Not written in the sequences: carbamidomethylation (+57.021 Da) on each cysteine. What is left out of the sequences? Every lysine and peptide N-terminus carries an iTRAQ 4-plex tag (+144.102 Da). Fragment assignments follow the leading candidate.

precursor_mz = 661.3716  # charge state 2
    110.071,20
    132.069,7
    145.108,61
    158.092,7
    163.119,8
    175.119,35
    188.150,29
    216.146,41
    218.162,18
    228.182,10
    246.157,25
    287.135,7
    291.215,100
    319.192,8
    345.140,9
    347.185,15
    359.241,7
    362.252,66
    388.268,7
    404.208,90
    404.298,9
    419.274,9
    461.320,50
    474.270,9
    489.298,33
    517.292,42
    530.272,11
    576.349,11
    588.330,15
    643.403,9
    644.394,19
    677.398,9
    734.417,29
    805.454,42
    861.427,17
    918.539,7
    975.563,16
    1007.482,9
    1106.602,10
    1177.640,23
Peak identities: y1 +K = 291.215, y2 +A = 362.252, y3 +V = 461.320, y4 +D = 576.349, y5 +T = 677.398, y6 +G = 734.417, y7 +A = 805.454, y8 +I = 918.539, y9 +G = 975.563, y10 +M = 1106.602, b1 +A = 216.146, b2 +M = 347.185, b3 +G = 404.208, b4 +I = 517.292, b5 +A = 588.330, b8 +GTD = 861.427, a1 = 188.150, a2 = 319.192, a4 = 489.298, internal-AGTD = 345.140, whole tag = 145.108
First choice: AMGIAGTDVAK
How sure: 99%
Competing matches: none
Molecular formula: C51[13C]6H100N14[15N]2O17S
Mass error: -2.2 ppm
Explained intensity: 74%
Cleavage: one end was not made by the enzyme

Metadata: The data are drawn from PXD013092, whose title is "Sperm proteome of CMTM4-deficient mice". Sample source (organism): Mus musculus. Recorded for this sample: material: sperm; itraq mix: Cmtm4 knockout and wild type. Protease used: trypsin. Instrument | Q Exactive.